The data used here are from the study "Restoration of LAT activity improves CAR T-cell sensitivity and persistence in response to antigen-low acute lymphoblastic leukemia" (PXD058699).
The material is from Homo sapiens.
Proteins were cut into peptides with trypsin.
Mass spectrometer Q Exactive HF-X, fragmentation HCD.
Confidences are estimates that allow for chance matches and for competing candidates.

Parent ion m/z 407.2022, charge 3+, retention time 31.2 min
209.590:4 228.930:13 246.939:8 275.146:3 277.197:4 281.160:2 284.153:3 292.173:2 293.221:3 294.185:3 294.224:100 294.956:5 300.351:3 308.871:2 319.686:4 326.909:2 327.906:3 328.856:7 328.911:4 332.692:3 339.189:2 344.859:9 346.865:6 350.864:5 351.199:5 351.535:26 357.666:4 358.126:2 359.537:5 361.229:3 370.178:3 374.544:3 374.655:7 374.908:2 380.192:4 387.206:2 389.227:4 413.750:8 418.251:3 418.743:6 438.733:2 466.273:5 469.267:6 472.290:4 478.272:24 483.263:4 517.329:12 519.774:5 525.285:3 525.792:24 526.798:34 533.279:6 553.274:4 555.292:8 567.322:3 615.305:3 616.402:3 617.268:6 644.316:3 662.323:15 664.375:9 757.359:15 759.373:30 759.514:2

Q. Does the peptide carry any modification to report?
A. Yes. Reportable: phosphorylation on S1, a heavy SILAC label on R4 and a heavy SILAC label on R10.

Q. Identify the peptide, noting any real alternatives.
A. S(ph)PER(+6)PTGDLR(+6)
Posterior probability: 99%

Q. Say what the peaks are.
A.
294.22,y2+
466.27,y4+
567.32,y5+
664.38,y6+
332.69,y6++
413.75,y7++
478.27,y8++
526.80,y9++
351.54,y9+++
277.20,y2-NH3+
469.27,y8-H2O++
555.29,b5-H3PO4+
374.54,precursor-H3PO4+++
361.23,internal R(+6)PT
389.23,internal PER(+6)
418.25,internal R(+6)PTG